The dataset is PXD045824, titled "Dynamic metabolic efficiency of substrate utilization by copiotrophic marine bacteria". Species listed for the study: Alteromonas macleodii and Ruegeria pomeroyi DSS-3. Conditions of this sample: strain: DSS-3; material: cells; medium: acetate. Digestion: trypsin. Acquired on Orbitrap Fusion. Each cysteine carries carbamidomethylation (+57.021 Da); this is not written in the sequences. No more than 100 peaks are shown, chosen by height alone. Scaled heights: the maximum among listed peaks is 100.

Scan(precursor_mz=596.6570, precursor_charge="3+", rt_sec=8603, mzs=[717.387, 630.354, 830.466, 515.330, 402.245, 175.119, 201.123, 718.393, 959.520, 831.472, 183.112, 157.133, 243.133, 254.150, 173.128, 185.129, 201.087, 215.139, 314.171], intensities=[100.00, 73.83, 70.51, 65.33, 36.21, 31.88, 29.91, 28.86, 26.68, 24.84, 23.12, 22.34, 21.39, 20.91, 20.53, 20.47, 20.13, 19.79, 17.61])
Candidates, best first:
  VTAIAEMLELSDLLNR, probability 0.99
Share of listed intensity explained: 100%; Bond coverage: 8 of 15; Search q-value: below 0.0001; Protein match: Sugar ABC transporter, ATP-binding protein (SPO0610, Q5LVT5); Species: Ruegeria pomeroyi; Precursor neutral mass: 1786.949 Da; Residues whose order the peaks leave open: V1-T2, A3-L8, L14-N15
Assignments: 717.387 y6, 630.354 y5, 830.466 y7, 515.330 y4, 402.245 y3, 175.119 y1, 201.123 b2, 718.393 y6 13C, 959.520 y8, 831.472 y7 13C, 183.112 b2-H2O, 157.133 int(AI-CO), 243.133 int(LE), 254.150 b3-H2O, 173.128 a2, 185.129 int(AI), 201.087 int(AE), 215.139 int(LE-CO), 314.171 int(IAE)